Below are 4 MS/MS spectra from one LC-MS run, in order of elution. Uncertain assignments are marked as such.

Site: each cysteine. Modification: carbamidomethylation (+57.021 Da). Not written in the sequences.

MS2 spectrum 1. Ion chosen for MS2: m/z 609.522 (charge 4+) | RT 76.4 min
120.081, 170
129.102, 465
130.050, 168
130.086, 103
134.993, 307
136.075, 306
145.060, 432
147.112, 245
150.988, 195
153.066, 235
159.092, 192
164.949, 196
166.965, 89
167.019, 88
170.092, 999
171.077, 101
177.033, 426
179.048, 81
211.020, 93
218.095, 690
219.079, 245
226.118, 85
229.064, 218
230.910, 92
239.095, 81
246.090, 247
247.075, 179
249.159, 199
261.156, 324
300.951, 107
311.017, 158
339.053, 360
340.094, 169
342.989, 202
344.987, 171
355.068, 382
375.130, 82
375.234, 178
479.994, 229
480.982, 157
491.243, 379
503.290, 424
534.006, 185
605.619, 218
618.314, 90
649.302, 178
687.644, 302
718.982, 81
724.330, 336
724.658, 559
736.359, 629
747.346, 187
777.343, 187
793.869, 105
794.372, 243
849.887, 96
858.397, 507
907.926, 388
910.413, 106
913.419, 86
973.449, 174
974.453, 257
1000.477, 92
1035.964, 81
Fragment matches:
a2+: 218.095
y11++: 736.359
y13++: 858.397
y1-H2O+: 129.102
y14++: 907.926
y11+++: 491.243
y2+: 261.156
immonium Y: 136.075
y16+++: 687.644
b2+: 246.090
y1+: 147.112
y12++ isotope: 794.372
b2-NH3+: 229.064
y14+++: 605.619
y6+: 747.346
y15+++: 649.302
y15++: 973.449
y7+: 910.413
y12++: 793.869
y1-NH3+: 130.086
y13-NH3++: 849.887
y5+: 618.314
int(MQD): 375.130
Rank 1: NMQDMVEDYRNKYEDEINK isolated at M+1
Confidence: 0.90
Could also be: none
Chemical formula: C101H156N28O38S2
Explained intensity: 41%
Backbone bonds with an ion: 12 of 18
Source protein: Keratin, type II cytoskeletal 1 (KRT1, P04264)
Species: Homo sapiens
Residues the ladder does not order: N1-M2, Y9-K12, D15-I17

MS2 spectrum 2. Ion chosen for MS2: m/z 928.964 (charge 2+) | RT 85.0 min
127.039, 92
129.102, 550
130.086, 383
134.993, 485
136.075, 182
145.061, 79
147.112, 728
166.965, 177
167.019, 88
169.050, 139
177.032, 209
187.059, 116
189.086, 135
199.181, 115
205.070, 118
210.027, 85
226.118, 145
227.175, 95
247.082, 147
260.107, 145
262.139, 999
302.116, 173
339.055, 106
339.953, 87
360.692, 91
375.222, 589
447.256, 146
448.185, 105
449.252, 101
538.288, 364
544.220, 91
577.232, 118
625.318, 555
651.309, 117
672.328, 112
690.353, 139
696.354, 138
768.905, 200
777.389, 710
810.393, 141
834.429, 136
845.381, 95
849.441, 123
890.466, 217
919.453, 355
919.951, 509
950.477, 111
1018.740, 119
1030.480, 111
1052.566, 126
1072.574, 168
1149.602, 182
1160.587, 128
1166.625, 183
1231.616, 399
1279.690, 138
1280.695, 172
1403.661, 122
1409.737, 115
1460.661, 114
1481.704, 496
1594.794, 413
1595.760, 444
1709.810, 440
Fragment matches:
y2+: 262.139
y1+: 147.112
y3+: 375.222
y5+: 625.318
y1-H2O+: 129.102
parent-NH3++: 919.951
b13+: 1481.704
b15+: 1709.810
b14+: 1594.794
b11+: 1231.616
y1-NH3+: 130.086
y4+: 538.288
parent-H2O++: 919.453
y13++: 768.905
y10+: 1166.625
immonium Y: 136.075
y10-NH3+: 1149.602
b3-H2O+: 302.116
y11+ isotope: 1280.695
int(MQ): 260.107
y11+: 1279.690
y6+: 696.354
y14++: 834.429
b2+: 189.086
b10+: 1160.587
y9+: 1052.566
b5+: 577.232
b12-NH3++: 651.309
b9-NH3+: 1030.480
b4+: 448.185
Rank 1: STMQELNSRLASYLDK isolated at M+1
Confidence: 0.90
Could also be: none
Chemical formula: C78H130N22O28S
Explained intensity: 63%
Backbone bonds with an ion: 12 of 15
Source protein: Keratin, type I cytoskeletal 9 (KRT9, P35527)
Species: Homo sapiens
Residues the ladder does not order: S1-T2, S8-L10

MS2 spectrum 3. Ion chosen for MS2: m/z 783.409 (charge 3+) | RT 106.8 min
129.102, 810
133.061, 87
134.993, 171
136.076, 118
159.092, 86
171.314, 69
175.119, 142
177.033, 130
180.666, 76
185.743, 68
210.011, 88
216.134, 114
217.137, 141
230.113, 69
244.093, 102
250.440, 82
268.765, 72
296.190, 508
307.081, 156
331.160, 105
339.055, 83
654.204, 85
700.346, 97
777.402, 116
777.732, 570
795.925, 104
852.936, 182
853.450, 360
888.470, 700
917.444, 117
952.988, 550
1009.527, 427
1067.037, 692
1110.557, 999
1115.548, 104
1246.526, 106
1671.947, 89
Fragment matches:
y19++: 1110.557
y15++: 888.470
y18++: 1067.037
parent-NH3+++: 777.732
y16++: 952.988
y4++: 296.190
y17++: 1009.527
y14++: 852.936
y1+: 175.119
parent-H2O+++: 777.402
b2+: 216.134
b3+: 331.160
y13++: 795.925
Rank 1: KSDLEANVEALTQ(deam)EIDFLRR
Confidence: 0.85
Could also be: KSDLEAN(deam)VEALTQEIDFLRR (prob. 0.05)
Chemical formula: C101H166N28O36
Explained intensity: 61%
Backbone bonds with an ion: 9 of 19
Source protein: Putative keratin-87 protein (KRT87P, A6NCN2)
Species: Homo sapiens
Residues the ladder does not order: V8-D16, F17-R19

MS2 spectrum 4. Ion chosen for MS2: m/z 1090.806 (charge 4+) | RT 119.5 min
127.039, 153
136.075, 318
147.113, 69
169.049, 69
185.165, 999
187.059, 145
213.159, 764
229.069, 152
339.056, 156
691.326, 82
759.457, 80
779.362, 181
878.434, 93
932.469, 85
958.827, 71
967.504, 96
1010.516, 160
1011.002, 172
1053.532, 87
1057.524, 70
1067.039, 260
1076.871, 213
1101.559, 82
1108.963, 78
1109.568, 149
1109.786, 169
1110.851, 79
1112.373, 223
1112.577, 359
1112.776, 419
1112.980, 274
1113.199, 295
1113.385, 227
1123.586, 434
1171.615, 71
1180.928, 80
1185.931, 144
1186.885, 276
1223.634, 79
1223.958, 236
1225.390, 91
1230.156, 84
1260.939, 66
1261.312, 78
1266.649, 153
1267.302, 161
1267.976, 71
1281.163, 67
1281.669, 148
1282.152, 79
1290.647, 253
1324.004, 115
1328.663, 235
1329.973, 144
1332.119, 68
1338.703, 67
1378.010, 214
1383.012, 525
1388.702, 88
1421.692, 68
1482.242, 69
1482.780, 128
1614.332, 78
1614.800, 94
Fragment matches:
a2+: 185.165
b2+: 213.159
y37+++: 1383.012
y20++: 1123.586
immonium Y: 136.075
y19++: 1067.039
y33+++ isotope: 1223.958
y36+++: 1328.663
y18++: 1010.516
y34+++: 1266.649
y32+++: 1185.931
y25++: 1388.702
y22++: 1230.156
b6+: 691.326
y7+: 759.457
y33+++: 1223.634
y29++: 1614.332
b19++: 1057.524
y1+: 147.113
Rank 1: VLYDAEISQIHQSVTDTNVILSMDNSRNLDLDSIIAEVK isolated at M+1
Confidence: 0.80
Could also be: VLYDAEISQIHQSVTDTN(deam)VILSMDNSRNLDLDSIIAEVK (prob. 0.05); something else (prob. 0.15)
Source protein: Keratin, type II cytoskeletal 2 epidermal (KRT2, P35908)
Species: Homo sapiens

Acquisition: Sample from Homo sapiens. Affinity purification of tagged Nematostella GW182 constructs (full length, CED domain, CED tryptophan-to-alanine mutant, CED deletion, DNAJ fragment) or GST from HEK293 cell lysates, followed by LC-MS/MS on a Q Exactive. Digestion was done with trypsin. These are HCD spectra.